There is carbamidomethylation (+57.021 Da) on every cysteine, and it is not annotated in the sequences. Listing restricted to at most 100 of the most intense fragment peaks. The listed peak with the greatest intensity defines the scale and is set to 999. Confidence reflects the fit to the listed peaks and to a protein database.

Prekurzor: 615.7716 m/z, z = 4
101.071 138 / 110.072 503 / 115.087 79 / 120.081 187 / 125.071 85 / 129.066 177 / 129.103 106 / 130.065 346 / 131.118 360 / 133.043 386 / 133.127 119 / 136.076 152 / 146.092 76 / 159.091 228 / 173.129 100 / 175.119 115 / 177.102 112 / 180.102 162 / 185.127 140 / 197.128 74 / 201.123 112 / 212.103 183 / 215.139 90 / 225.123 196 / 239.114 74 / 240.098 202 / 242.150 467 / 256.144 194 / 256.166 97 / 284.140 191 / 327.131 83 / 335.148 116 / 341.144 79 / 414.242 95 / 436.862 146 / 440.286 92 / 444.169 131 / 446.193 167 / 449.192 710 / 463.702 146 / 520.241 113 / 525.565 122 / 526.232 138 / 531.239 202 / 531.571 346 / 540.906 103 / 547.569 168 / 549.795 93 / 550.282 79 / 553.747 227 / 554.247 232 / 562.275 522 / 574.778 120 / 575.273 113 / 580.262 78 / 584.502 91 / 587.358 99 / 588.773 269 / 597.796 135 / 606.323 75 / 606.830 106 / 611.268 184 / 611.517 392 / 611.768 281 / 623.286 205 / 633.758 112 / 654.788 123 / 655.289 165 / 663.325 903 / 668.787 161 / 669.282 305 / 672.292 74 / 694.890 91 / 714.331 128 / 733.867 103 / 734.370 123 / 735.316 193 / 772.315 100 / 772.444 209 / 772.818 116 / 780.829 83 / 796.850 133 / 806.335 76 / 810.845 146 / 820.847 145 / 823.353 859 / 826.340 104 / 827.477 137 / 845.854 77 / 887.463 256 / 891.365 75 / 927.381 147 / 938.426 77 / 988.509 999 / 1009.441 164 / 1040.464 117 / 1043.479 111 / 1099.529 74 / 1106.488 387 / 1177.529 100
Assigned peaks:
175.119 → y1 +R
335.148 → y2 +C
449.192 → y3 +N
562.275 → y4 +L
663.325 → y5 +T
823.353 → y6 +C
1009.441 → y7 +W
1106.488 → y8 +P
553.747 → y8++
633.758 → y9++ +C
735.316 → y17+++
806.335 → y6-NH3
239.114 → b2-H2O
240.098 → b2-NH3
341.144 → b3-NH3
927.381 → b8-NH3
463.702 → b8-H2O++
1040.464 → b9-NH3
520.241 → b9-H2O++
1177.529 → b10-NH3
588.773 → b10-H2O++
668.787 → b11-H2O++
669.282 → b11-NH3++
810.845 → b13-NH3++
101.071 → a1
611.268 → precursor-H2O++++
611.517 → precursor-NH3++++
197.128 → int(TL-H2O)
215.139 → int(TL)
256.144 → int(PW-CO)
284.140 → int(PW)
444.169 → int(CPW)
110.072 → imm. H
133.043 → imm. C(cam)
159.091 → imm. W
554.247 → y8++ 13C
611.768 → precursor-NH3++++ 13C
Suggested sequence: QQTEARDDLHCPWCTLNCR
Assignment confidence: firm
Modified residues: only the fixed ones
Chemical formula: C99H154N34O34S3
Calculated mass: 2459.0529 Da
Cleavages seen: 10 of 18
From protein: Polycomb protein SUZ12 (SUZ12, Q15022)
Position in protein: 440-458

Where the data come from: The sample derives from Homo sapiens. Experimental condition: extract: whole proteome; method: triplex SILAC (light/medium/heavy), basic reversed-phase fractionation, Q Exactive; silac mix: light DMSO, medium lenalidomide 1 uM, heavy lenalidomide 10 uM; fraction: 02. Proteolysis: trypsin. Fragmentation by HCD.